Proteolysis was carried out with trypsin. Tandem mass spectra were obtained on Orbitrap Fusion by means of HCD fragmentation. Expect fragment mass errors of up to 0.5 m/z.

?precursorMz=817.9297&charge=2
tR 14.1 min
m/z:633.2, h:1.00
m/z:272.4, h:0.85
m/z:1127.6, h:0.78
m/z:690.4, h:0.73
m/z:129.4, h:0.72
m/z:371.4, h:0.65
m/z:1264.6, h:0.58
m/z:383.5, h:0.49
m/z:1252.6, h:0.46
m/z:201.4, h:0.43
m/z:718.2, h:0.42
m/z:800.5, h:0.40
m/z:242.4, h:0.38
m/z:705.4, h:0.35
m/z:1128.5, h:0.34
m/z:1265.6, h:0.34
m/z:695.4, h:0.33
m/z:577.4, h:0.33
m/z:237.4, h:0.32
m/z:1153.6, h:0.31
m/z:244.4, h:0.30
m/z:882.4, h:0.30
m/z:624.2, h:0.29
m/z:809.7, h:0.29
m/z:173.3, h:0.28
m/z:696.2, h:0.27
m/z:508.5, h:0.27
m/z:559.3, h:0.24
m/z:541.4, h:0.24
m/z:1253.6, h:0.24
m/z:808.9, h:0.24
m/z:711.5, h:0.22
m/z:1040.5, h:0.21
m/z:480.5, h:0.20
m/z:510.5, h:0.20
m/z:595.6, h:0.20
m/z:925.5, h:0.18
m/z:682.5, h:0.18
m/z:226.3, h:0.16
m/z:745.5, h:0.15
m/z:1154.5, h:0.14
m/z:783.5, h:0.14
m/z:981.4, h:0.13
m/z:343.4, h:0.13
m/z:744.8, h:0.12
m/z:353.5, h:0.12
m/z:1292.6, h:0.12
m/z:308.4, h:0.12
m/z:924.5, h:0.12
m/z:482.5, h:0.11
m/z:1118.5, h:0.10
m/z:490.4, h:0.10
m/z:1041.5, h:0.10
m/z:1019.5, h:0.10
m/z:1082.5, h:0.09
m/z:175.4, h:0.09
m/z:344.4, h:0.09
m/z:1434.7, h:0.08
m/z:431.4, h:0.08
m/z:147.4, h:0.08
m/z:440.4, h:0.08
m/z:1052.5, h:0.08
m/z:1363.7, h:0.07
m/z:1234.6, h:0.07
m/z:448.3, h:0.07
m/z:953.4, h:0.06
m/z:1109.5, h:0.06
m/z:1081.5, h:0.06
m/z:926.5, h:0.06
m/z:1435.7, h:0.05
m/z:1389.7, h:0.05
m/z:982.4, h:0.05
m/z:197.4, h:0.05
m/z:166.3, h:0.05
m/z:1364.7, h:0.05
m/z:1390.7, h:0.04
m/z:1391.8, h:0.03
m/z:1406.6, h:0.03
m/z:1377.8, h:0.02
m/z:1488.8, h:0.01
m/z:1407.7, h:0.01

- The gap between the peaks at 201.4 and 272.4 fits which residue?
  The gap comes to 71.0. The residue that fits is alanine (A), residue mass 71.0.

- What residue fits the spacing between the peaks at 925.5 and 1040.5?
  The observed gap, 115.0, agrees with the residue mass of aspartate (D), 115.0.

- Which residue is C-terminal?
  The residue is lysine (K).

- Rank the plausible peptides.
  * TVAVHSDVDSAAVHVK (0.99)

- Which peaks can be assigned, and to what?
  147.4 (y1 +K), 383.5 (y3 +HV), 482.5 (y4 +V), 711.5 (y7 +SAA), 925.5 (y9 +VD), 1040.5 (y10 +D), 1127.6 (y11 +S), 1264.6 (y12 +H), 633.2 (y12++), 1363.7 (y13 +V), 1434.7 (y14 +A), 718.2 (y14++), 201.4 (b2 +TV), 272.4 (b3 +A), 371.4 (b4 +V), 508.5 (b5 +H), 595.6 (b6 +S), 924.5 (b9 +DVD), 1082.5 (b11 +SA), 1153.6 (b12 +A), 1252.6 (b13 +V), 1389.7 (b14 +H), 695.4 (b14++), 1488.8 (b15 +V), 1109.5 (y11-H2O), 353.5 (b4-H2O), 490.4 (b5-H2O), 1234.6 (b13-H2O), 173.3 (a2), 244.4 (a3), 343.4 (a4), 480.5 (a5), 577.4 (b6-H2O or b12++), 682.5 (a7 or y13++), 808.9 (p-H2O++), 926.5 (y9 isotope), 1041.5 (y10 isotope), 1128.5 (y11 isotope), 1154.5 (b12 isotope), 1253.6 (b13 isotope), 1265.6 (y12 isotope), 1364.7 (y13 isotope), 1390.7 (b14 isotope), 1435.7 (y14 isotope)

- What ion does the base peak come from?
  m/z 633.2 is y12++: the last 12 residues (HSDVDSAAVHVK), charge 2+.

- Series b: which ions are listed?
  b2, b3, b4, b5, b6, b9, b11, b12, b13, b14 and b15.